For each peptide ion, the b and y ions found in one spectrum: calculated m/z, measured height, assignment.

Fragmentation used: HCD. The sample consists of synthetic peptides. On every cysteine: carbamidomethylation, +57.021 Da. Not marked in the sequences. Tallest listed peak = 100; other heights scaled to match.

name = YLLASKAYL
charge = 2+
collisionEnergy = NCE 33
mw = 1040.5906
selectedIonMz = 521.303
No.,m/z,rel. int. (%),label
1,132.102,11,y1
2,277.155,100,b2
3,295.165,8,y2
4,366.202,1,y3
5,390.239,11,b3
6,461.276,2,b4
7,494.297,21,y4
8,581.329,40,y5
9,652.366,55,y6
10,676.403,2,b6
11,747.440,18,b7
12,765.451,61,y7
13,878.535,7,y8
14,910.503,3,b8

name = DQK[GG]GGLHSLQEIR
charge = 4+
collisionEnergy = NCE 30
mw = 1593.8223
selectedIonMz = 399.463
No.,m/z,rel. int. (%),label
1,175.119,63,y1
2,243.619,13,b3 2+
3,244.093,49,b2
4,288.203,100,y2
5,417.246,72,y3
6,441.743,42,y7 2+
7,451.253,6,y11 3+
8,526.796,10,y9 2+
9,545.304,51,y4
10,555.307,86,y10 2+
11,658.388,31,y5
12,745.420,68,y6
13,882.479,16,y7

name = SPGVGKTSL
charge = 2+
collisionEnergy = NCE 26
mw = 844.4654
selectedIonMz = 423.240
No.,m/z,rel. int. (%),label
1,132.102,4,y1
2,185.092,22,b2
3,219.134,4,y2
4,242.114,13,b3
5,314.177,2,b7 2+
6,320.182,2,y3
7,341.182,9,b4
8,357.693,2,b8 2+
9,379.724,100,y8 2+
10,448.277,2,y4
11,505.298,36,y5
12,526.298,1,b6
13,604.366,9,y6
14,627.346,3,b7
15,661.388,46,y7
16,714.378,3,b8
17,758.441,2,y8